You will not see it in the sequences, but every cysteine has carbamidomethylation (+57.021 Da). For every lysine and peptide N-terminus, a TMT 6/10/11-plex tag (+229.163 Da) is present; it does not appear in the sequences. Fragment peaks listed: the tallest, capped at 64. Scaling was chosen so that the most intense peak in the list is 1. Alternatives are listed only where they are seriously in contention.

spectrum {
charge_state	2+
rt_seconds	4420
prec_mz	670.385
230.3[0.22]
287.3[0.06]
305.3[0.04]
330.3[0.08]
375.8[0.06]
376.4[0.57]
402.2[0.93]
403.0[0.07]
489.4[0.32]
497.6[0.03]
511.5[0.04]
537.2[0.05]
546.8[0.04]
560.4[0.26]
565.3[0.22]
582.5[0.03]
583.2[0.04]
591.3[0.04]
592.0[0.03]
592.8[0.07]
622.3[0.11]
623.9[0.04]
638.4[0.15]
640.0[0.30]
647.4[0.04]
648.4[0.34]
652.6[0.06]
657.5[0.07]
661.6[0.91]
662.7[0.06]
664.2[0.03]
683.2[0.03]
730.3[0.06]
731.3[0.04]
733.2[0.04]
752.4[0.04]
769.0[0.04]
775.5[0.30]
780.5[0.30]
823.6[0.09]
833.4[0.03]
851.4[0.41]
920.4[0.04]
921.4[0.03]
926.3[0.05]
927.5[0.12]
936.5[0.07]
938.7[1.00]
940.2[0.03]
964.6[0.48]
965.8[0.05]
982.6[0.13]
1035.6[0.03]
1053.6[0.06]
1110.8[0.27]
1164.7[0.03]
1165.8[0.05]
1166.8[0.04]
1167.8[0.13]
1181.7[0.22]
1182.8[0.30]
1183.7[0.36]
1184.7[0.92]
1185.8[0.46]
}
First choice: GDYTNALK
Assignment confidence: 99%
PTMs: only the fixed ones
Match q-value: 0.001
Measured neutral mass: 1338.755 Da
Labelled peaks: 376.4 is y1; 489.4 is y2; 560.4 is y3; 775.5 is y5; 938.7 is y6; 1053.6 is y7; 287.3 is b1; 402.2 is b2; 565.3 is b3; 780.5 is b5; 851.4 is b6; 964.6 is b7; 657.5 is y4-17; 1035.6 is y7-18; 833.4 is b6-18; 537.2 is a3; 638.4 is a4; 752.4 is a5; 936.5 is a7; 661.6 is precursor-18^2+; 403.0 is b2 iso1

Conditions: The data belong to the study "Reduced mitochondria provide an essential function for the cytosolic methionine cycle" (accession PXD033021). Species: Paratrimastix pyriformis. Conditions of this sample: material: cells; tmt channels: differential centrifugation subcellular fractions (LOPIT). Protein cleavage by trypsin. Instrument and fragmentation method: Orbitrap Fusion, CID. Fragment masses are of low resolution, good to about 0.5 m/z.